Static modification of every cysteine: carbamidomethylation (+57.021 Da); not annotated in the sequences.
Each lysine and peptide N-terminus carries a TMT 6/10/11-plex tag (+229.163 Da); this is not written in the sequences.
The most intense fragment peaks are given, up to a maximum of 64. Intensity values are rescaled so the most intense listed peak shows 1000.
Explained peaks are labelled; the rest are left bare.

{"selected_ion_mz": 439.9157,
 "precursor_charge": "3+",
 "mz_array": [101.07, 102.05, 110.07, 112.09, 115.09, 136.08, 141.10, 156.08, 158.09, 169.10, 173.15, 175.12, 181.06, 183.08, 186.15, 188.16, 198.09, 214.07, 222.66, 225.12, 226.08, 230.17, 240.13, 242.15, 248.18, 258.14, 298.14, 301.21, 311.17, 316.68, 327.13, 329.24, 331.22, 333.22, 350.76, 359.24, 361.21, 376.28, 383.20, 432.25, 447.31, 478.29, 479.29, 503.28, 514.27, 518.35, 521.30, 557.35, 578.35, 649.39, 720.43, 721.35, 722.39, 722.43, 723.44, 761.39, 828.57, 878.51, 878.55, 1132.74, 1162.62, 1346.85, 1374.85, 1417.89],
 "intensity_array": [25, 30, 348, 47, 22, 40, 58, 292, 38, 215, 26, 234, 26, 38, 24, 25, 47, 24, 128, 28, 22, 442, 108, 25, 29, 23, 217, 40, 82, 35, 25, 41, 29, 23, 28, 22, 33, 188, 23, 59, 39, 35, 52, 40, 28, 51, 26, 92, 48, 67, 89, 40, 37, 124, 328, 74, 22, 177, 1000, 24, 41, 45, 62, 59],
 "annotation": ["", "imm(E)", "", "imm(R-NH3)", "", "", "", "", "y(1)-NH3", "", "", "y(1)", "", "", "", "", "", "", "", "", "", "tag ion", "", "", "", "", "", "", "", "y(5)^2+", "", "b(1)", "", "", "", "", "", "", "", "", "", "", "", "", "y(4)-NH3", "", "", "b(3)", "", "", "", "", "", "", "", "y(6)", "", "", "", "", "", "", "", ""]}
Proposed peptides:
* VLDETARER (90%)
Calculated monoisotopic mass: 1316.7251 Da
Explained intensity: 18%
Bonds covered: 4 of 8
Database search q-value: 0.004
Protein's organism: Homo sapiens
Precursor neutral mass: 1316.725 Da

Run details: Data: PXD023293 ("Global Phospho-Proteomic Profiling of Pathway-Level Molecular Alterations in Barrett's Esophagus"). The sample is from Homo sapiens. Sample conditions: material: esophageal biopsy; multiplexed: Barrett's esophagus, paired adjacent normal and non-Barrett's control biopsies. Peptides were generated by digestion with trypsin. Analysis was carried out on Q Exactive HF-X. Fragment m/z values are singly charged equivalents where a charge could be assigned, and as recorded otherwise.